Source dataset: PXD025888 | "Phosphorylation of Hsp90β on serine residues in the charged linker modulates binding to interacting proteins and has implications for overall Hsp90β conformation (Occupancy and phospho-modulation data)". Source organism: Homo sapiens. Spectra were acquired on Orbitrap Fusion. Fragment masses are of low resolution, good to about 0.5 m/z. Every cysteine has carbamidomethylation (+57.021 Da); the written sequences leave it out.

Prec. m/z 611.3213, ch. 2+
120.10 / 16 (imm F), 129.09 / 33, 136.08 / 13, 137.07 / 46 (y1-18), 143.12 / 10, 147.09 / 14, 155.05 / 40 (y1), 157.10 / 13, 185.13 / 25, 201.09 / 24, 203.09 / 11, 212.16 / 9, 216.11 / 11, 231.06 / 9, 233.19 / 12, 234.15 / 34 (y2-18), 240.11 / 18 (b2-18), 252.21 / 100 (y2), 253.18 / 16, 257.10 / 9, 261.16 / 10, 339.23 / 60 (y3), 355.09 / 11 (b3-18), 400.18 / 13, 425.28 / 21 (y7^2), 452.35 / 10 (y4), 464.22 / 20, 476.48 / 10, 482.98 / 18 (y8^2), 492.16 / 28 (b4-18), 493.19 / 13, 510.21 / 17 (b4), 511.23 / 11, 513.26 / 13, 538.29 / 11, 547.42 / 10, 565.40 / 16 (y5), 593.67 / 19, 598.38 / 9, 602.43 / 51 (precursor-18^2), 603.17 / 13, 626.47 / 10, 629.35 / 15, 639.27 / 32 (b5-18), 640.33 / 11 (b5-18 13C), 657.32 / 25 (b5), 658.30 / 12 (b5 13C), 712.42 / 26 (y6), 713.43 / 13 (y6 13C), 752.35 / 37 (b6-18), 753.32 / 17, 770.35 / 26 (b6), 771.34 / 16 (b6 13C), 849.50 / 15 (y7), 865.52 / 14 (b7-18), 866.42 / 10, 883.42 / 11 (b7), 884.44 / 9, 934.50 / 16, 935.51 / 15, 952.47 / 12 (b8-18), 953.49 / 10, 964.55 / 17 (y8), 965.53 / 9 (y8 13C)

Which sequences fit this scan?
EQDHFLISPK[Label:13C(6)15N(2)] 99%

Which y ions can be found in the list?
y1, y2, y3, y4, y5, y6, y7 and y8.

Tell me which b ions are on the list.
b4, b5, b6 and b7.

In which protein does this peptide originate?
Beta-adducin (ADD2, P35612), residues 164 to 173.

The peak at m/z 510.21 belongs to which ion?
That peak, m/z 510.21, is b4: the first 4 residues (EQDH), charge 1+.